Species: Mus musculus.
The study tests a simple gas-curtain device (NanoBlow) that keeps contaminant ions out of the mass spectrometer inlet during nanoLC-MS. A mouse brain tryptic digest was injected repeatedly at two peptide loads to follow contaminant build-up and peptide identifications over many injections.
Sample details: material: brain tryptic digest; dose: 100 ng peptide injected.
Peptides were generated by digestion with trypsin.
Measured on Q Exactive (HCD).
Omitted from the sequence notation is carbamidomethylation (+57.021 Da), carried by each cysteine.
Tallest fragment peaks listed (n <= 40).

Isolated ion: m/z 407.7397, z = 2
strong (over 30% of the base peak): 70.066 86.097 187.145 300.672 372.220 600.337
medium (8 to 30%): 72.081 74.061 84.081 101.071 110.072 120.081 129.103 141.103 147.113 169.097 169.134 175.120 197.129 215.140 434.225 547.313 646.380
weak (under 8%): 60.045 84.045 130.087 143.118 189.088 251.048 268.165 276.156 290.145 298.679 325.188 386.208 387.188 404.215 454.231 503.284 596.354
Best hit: TLPVQEK (prob. 0.99)
Mods: none
Elemental formula: C36H63N9O12
Theoretical neutral mass: 813.4596 Da
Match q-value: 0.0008
From protein: NADH dehydrogenase (Ubiquinone) flavoprotein 3 (Ndufv3, Q91WP8)
Protein positions: 379-385
Protein's organism: Mus musculus
Measured neutral mass: 813.465 Da
Fragment ions:
70.066	imm(P)
72.081	imm(V)
74.061	a1+
84.045	imm(E-H2O)
84.081	imm(K-NH3)
86.097	imm(L/I)
101.071	imm(Q)
129.103	y1-H2O+
130.087	y1-NH3+
147.113	y1+
187.145	a2+
197.129	b2-H2O+
215.140	b2+
276.156	y2+
300.672	y5++
325.188	int(PVQ)
386.208	y3-H2O+
387.188	y3-NH3+
404.215	y3+
454.231	int(PVQE)
503.284	y4+
600.337	y5+